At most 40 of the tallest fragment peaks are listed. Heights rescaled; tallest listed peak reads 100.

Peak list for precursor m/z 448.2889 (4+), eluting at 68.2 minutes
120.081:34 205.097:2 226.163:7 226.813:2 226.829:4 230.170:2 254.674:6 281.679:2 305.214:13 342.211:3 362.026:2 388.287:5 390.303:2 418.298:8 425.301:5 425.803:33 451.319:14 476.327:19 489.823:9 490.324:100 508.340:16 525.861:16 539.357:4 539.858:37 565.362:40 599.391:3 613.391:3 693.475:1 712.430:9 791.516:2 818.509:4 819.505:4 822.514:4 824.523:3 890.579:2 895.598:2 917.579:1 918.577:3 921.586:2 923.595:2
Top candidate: (tmtpro)-LK(tmtpro)EVFGGK(tmtpro), confident, 99%
Chemical formula: C65[13C]21H143N13[15N]6O20 | Calculated monoisotopic mass: 1789.1283 Da | Precursor mass error: -1.0 ppm | Matched intensity: 75% | Backbone bonds with an ion: 7 of 7 | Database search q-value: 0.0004 | Neutral mass: 1789.126 Da | Residues whose order the peaks leave open: none
Identified fragments: 451.319 y1 | 226.163 y1++ | 508.340 y2 | 254.674 y2++ | 565.362 y3 | 712.430 y4 | 418.298 b1 | 425.803 b2++ | 490.324 b3++ | 539.858 b4++ | 613.391 b5++ | 390.303 a1 | 205.097 int. FG | 120.081 imm F | 305.214 whole tag

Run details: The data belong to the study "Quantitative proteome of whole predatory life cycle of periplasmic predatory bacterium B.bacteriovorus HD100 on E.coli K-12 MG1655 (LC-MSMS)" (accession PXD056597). Sample from Bdellovibrio bacteriovorus HD100. Conditions of this sample: strain: HD100 and K-12 MG1655; material: cell pellet; genotype: wild type; medium: Ca/HEPES buffer. The digesting enzyme was trypsin. Note that the instrument was Orbitrap Fusion Lumos.